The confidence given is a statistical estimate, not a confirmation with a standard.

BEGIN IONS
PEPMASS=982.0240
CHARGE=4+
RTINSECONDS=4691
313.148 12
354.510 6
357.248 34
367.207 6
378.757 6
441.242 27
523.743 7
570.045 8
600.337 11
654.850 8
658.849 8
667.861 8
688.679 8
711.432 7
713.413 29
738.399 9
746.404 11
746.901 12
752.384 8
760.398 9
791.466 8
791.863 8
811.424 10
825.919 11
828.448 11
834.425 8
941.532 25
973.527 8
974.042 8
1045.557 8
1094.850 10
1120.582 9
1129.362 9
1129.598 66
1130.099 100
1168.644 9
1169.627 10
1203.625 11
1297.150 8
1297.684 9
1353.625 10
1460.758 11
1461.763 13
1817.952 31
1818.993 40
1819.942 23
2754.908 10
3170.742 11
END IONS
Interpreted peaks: y3+ +PIK = 357.248; y6+ +GGE = 600.337; y7+ +L = 713.413; y8+ +D = 828.448; y9+ +I = 941.532; y11+ +EV = 1169.627; y12+ +Q = 1297.684; y13+ +Y = 1460.758; y16+ +PFI = 1817.952; y17++ +K = 973.527; y19++ +GS = 1045.557; y21++ +PA = 1129.598; b7+ = 791.466; b13++ = 760.398; y8-NH3+ = 811.424; y21-H2O++ = 1120.582; b12-NH3++ = 658.849; PAGS internal = 313.148; PAGSK internal = 441.242; y21++ iso1 = 1130.099; y13+ iso1 = 1461.763
Candidates, best first:
  AILDKLHNLNSNWFPAGSKPFIYQEVIDLGGEPIK selected as M+1: fairly confident, 85%
PTMs: none | Calculated monoisotopic mass: 3923.0622 Da | Order taken from the database: A1-H7, N8-W13, P15-A16, G17-S18, P20-I22, E25-V26, G30-E32, P33-K35

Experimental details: In terms of species, the sample is from Homo sapiens. Conditions of this sample: material: urine; method: MStern blot, Q Exactive, 75 min gradient, DDA. Peptides were produced with trypsin as the protease. Fragmentation was carried out by HCD.